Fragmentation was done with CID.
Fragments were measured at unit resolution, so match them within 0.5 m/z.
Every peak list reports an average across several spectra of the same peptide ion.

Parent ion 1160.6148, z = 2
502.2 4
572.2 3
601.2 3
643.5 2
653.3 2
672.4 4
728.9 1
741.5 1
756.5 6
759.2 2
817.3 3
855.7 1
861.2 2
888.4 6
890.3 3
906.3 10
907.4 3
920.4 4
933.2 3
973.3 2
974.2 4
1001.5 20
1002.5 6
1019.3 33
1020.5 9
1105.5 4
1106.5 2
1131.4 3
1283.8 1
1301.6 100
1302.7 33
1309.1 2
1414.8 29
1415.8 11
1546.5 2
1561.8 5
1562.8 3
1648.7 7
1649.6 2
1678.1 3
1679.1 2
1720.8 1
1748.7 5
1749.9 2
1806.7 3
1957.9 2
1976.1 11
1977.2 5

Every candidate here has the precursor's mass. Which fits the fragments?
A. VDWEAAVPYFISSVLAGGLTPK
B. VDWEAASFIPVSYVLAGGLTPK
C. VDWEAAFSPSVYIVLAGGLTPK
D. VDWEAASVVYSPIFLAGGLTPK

Answer: B

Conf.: near certain, 99%
Identified fragments: 1301.6 -> y13; 1019.3 -> b9; 1302.7 -> y13 13C; 1414.8 -> y14; 1001.5 -> b9-H2O or y10-NH3; 1415.8 -> y14 13C; 1976.1 -> b19; 906.3 -> b8; 1648.7 -> y16; 756.5 -> y8; 888.4 -> b8-H2O; 1561.8 -> y15; 1977.2 -> b19 13C; 1748.7 -> b16; 502.2 -> a4; 1105.5 -> y11; 672.4 -> b6; 1562.8 -> y15 13C; 907.4 -> b8 13C; 572.2 -> y6; 601.2 -> b5; 1106.5 -> y11 13C; 1957.9 -> b19-H2O; 1649.6 -> y16 13C; 759.2 -> b7